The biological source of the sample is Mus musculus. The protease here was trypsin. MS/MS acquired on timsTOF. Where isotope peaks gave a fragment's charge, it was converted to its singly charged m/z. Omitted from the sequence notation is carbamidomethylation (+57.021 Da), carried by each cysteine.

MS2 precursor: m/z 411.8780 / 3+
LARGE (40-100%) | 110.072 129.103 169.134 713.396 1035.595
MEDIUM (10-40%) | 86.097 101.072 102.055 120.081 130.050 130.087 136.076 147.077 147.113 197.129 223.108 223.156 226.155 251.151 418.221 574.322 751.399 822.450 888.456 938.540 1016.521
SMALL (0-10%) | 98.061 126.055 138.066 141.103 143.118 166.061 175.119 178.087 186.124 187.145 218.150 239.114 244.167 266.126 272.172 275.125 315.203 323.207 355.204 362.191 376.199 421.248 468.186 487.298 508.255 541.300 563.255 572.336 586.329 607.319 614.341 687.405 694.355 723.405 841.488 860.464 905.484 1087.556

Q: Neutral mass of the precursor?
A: 1232.612 Da, obtained as 3 × (m/z − 1.00728).

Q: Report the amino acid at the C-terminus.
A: Glutamine (Q)

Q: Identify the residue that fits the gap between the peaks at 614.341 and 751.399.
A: They sit 137.058 apart, and that matches histidine (H) (residue mass 137.059).

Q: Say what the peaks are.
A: 147.077 = y1 +Q; 418.221 = b4; 614.341 = b6 +PV; 751.399 = b7 +H; 376.199 = b7++; 888.456 = b8 +H; 1016.521 = b9 +Q; 1087.556 = b10 +A; 130.050 = y1-NH3; 723.405 = a7; 860.464 = a8; 101.072 = imm. Q; 110.072 = imm. H; 120.081 = imm. F

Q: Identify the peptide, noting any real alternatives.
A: RFGGPVHHQAQ
Reliability: 95%

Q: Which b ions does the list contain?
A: b4, b6, b7, b8, b9 and b10.

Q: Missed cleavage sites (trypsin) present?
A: The number of missed sites is 1: after R1.

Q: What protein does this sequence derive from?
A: ELAV-like protein 1 (Elavl1, P70372), residues 206 to 216.